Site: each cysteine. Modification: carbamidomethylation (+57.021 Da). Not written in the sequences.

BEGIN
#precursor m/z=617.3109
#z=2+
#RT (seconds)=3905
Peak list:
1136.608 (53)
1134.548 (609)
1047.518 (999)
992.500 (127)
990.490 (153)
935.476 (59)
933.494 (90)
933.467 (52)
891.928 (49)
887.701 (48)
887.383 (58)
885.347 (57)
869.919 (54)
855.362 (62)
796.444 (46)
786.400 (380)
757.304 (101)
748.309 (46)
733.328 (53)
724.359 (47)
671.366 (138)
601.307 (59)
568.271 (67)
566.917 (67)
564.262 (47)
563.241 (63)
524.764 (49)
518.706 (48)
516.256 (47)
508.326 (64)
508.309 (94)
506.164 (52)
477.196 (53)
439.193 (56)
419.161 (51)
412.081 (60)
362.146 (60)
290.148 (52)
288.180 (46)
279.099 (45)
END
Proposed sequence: VSGGFDYFITK
Match confidence: secure, 99%
Mods: none | Theoretical neutral mass: 1232.6077 Da | Precursor error: -0.4 ppm | Intensity explained: 58% | Bond coverage: 7 of 10 | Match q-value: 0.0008 | Observed mass: 1232.607 Da | Specificity: one end was not made by the enzyme
Ions assigned: y9 at 1047.518; y10 at 1134.548; y6 at 786.400; y8 at 990.490; y5 at 671.366; y4 at 508.309; b6 at 563.241; b8-H2O at 855.362; y7 at 933.467

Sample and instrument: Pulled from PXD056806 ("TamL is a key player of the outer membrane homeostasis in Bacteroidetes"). The material is from Flavobacterium johnsoniae. Enzyme used for proteolysis: trypsin. MS/MS acquired on timsTOF Pro.